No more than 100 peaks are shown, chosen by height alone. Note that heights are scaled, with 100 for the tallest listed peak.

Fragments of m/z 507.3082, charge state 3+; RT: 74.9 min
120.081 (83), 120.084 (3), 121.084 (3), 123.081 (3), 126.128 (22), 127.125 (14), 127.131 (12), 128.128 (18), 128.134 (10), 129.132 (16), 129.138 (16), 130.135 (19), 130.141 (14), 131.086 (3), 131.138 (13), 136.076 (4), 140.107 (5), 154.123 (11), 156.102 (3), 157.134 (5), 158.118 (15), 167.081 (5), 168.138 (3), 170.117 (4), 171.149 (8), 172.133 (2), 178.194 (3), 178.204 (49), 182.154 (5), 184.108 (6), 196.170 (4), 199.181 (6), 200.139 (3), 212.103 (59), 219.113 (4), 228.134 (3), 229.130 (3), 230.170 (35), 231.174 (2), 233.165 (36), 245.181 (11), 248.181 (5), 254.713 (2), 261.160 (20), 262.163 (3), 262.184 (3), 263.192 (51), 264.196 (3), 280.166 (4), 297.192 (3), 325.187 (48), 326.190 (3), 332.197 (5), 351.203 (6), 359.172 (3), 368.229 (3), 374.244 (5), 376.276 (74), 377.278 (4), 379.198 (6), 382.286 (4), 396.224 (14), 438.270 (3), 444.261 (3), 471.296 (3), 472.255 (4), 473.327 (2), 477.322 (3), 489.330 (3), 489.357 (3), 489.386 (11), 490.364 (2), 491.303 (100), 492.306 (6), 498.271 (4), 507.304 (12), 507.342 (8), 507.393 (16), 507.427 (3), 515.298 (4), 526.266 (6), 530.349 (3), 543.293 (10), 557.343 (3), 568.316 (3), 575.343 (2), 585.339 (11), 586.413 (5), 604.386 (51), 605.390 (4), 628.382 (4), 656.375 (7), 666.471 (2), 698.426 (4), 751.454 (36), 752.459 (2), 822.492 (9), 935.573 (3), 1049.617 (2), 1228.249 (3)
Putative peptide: FLIPNLAFIDK[TMT6plex]
ID confidence: 99%
Other candidates: none found
Modifications: a TMT 6/10/11-plex tag on K11 | Share of listed intensity explained: 71% | Bond coverage: 9 of 10 | Protein match: Protein NipSnap homolog 3B (Nipsnap3b, Q9CQE1) | Position in protein: 113-123 | Species: Mus musculus | Order not fixed by the main ion series: F1-L2
Annotation:
| m/z | ion |
|---|---|
| 120.081 | immonium F |
| 121.084 | immonium F M+1 |
| 126.128 | tag reporter |
| 127.125 | tag reporter |
| 127.131 | tag reporter |
| 128.128 | tag reporter |
| 128.134 | tag reporter |
| 129.132 | tag reporter |
| 129.138 | tag reporter |
| 130.135 | tag reporter |
| 130.141 | tag reporter |
| 131.138 | tag reporter |
| 184.108 | int PN-CO |
| 200.139 | int NL-CO |
| 212.103 | int PN |
| 219.113 | int AF |
| 228.134 | int NL |
| 230.170 | whole tag |
| 231.174 | whole tag M+1 |
| 233.165 | a2 |
| 261.160 | b2 |
| 262.163 | b2 M+1 |
| 325.187 | int IPN |
| 326.190 | int IPN M+1 |
| 332.197 | int LAF |
| 374.244 | b3 |
| 376.276 | y1 |
| 377.278 | y1 M+1 |
| 396.224 | int PNLA |
| 438.270 | int LIPN |
| 471.296 | b4 |
| 491.303 | y2 |
| 492.306 | y2 M+1 |
| 507.304 | prec 3+ |
| 543.293 | int PNLAF |
| 557.343 | a5 |
| 568.316 | b5-NH3 |
| 585.339 | b5 |
| 604.386 | y3 |
| 605.390 | y3 M+1 |
| 656.375 | int PNLAFI |
| 698.426 | b6 |
| 751.454 | y4 |
| 752.459 | y4 M+1 |
| 822.492 | y5 |
| 935.573 | y6 |
| 1049.617 | y7 |

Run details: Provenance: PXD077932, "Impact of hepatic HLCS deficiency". In terms of species, the sample is from Mus musculus. Sample details: run type: fraction series; material: liver; genotype: Hlcs floxed; time: 24 h fasted; tmt mix: eGFP-injected control and iCre-injected Hlcs liver knockout; fraction: 24. Digestion enzyme: trypsin. Acquired on Orbitrap Fusion Lumos with HCD.